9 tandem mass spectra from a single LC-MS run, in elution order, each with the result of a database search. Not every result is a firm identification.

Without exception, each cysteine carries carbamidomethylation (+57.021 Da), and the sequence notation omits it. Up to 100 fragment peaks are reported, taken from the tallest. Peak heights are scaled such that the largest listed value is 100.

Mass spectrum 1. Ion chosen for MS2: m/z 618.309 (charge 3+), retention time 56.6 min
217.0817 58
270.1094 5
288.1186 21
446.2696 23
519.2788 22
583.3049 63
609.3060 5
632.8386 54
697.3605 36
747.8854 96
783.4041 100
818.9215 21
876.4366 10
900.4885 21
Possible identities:
1) TN[+0.9840]AATEVGAHGGPKDGTLR, probability 98%
Matched peaks: b2 at 217.0817, b3-H2O at 270.1094, b3 at 288.1186, y4 at 446.2696, y10^2+ at 519.2788, y12^2+ at 583.3049, y13^2+ at 632.8386, y14^2+ at 697.3605, y15^2+ at 747.8854, y16^2+ at 783.4041, y17^2+ at 818.9215, y18^2+ at 876.4366, y9 at 900.4885

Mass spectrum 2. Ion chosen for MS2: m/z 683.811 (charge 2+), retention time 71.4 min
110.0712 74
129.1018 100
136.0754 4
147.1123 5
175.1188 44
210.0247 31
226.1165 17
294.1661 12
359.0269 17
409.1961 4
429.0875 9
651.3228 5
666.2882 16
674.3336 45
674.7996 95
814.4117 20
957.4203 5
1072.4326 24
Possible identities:
1) HRDAMQSFSMR picked at isotope +1, probability 55%
Matched peaks: immonium H at 110.0712, y1 at 175.1188, b2 at 294.1661, b3 at 409.1961, p-NH3^2+ at 674.7996, y8 at 957.4203

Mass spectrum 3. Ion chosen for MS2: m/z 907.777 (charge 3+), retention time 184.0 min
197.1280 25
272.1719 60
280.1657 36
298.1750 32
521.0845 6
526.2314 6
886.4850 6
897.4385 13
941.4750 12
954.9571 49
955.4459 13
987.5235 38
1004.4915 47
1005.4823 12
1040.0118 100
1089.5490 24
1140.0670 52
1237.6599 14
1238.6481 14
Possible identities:
1) DMPVTVAVDSN[-17.0265]GESVHITGPALWQSK, probability 20%
2) DMPVTVAVDSN[-17.0265]GESVHITGPAIWQSK, probability 20%
Matched peaks (first sequence): PV internal at 197.1280, PVT-H2O internal at 280.1657, PVT internal at 298.1750, b5-H2O at 526.2314, y8 at 886.4850, y17^2+ at 897.4385, y18^2+ at 954.9571, y9 at 987.5235, y19^2+ at 1004.4915, y20^2+ at 1040.0118, y21^2+ at 1089.5490, y22^2+ at 1140.0670, y11 at 1237.6599

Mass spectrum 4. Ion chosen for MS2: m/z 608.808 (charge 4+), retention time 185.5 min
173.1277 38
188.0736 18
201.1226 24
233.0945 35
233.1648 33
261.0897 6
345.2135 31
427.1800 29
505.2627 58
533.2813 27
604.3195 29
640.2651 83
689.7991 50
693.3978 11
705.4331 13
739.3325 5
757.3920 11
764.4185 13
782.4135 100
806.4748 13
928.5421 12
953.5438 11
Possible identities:
1) FHDGHPMRADDVVFTFNALIK picked at isotope +2, probability 90%
Matched peaks: b11^3+ at 427.1800, b11^2+ at 640.2651, b12^2+ at 689.7991, y6 at 705.4331, b13^2+ at 739.3325, y7 at 806.4748, y8 at 953.5438

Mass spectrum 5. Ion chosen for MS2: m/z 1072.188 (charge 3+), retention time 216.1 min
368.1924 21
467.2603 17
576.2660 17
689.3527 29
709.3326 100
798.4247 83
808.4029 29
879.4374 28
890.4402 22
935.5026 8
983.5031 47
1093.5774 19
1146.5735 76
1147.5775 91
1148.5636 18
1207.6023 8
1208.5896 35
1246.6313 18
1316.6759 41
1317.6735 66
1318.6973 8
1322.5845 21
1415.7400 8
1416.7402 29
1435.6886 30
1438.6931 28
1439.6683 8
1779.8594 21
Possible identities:
1) DIKEQEVYMGEIPLMTEN[+0.9840]GTFVINGTER, probability 90%
Matched peaks: y5 at 576.2660, y6 at 689.3527, b12-H2O^2+ at 709.3326, y16^2+ at 890.4402, y8 at 935.5026, y10 at 1093.5774, y11 at 1208.5896, b11 at 1322.5845, b12 at 1435.6886, y13 at 1438.6931, y16 at 1779.8594

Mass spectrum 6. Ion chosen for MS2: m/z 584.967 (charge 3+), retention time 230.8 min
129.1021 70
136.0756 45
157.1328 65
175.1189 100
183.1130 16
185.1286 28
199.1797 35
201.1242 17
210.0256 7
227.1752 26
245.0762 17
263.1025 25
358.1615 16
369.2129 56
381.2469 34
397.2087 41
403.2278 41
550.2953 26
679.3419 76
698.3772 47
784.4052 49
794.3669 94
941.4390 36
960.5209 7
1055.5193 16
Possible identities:
1) LLVQDEIFDEFVER picked at isotope +1, probability 99%
Matched peaks: y1 at 175.1189, a2 at 199.1797, b2 at 227.1752, DE internal at 245.0762, FD internal at 263.1025, DEI internal at 358.1615, y3 at 403.2278, y4 at 550.2953, y5 at 679.3419, b6 at 698.3772, y6 at 794.3669, y7 at 941.4390

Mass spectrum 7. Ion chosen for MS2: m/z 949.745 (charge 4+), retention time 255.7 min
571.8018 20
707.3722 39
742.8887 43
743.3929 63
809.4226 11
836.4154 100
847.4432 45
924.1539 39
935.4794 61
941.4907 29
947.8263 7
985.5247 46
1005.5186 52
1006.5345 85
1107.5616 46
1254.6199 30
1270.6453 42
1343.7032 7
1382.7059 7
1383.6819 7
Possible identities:
1) AGVELAHDVLHTGLAWEKLQELGAFTAVFKVENEA picked at isotope +3, probability 80%
2) AGVELAHDVLHTGLAWEKLQ[+0.9840]ELGAFTAVFKVENEA picked at isotope +2, probability 10%
Matched peaks (first sequence): b11^2+ at 571.8018, b14^2+ at 707.3722, b15^2+ at 742.8887, b15^2+ isotope at 743.3929, y7 at 836.4154, y8 at 935.4794, b10 at 1005.5186, y9 at 1006.5345, y10 at 1107.5616, y11 at 1254.6199, b25^2+ at 1343.7032, y13 at 1382.7059

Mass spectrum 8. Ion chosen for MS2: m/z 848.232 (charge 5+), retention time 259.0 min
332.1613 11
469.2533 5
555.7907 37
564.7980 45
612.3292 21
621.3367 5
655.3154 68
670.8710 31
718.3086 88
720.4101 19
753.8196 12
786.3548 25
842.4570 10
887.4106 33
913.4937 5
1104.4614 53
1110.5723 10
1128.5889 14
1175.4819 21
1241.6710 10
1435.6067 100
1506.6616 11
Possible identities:
1) KLEETGALANTIVVVASASESAALQFLAP[+15.9949]YAGCTMGEFFR picked at isotope +1, probability 90%
Matched peaks: y3 at 469.2533, b11-H2O^2+ at 555.7907, b11^2+ at 564.7980, b12-H2O^2+ at 612.3292, b12^2+ at 621.3367, y5 at 655.3154, b13^2+ at 670.8710, b14^2+ at 720.4101, y6 at 786.3548, b8 at 842.4570, y7 at 887.4106, b9 at 913.4937, y9 at 1104.4614, b11-H2O at 1110.5723, b11 at 1128.5889, y10 at 1175.4819, b12 at 1241.6710

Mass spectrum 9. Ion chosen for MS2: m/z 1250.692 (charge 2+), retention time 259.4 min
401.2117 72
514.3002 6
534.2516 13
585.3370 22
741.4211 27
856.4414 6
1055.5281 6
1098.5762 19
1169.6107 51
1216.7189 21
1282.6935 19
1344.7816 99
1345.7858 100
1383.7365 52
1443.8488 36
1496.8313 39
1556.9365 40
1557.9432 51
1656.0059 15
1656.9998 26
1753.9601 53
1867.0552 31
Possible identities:
1) GVVDYVLGSLLTLAELDGVALPER picked at isotope +1, probability 99%
Matched peaks: y3 at 401.2117, y4 at 514.3002, b5 at 534.2516, y5 at 585.3370, y7 at 741.4211, y8 at 856.4414, y10 at 1098.5762, y11 at 1169.6107, y12 at 1282.6935, y13 at 1383.7365, y14 at 1496.8313, y17 at 1753.9601, y18 at 1867.0552

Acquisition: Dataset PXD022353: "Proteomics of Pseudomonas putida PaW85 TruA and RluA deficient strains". Sample source (organism): Pseudomonas putida KT2440. Proteins were subjected to digestion with trypsin. Acquisition was done on LTQ Orbitrap XL.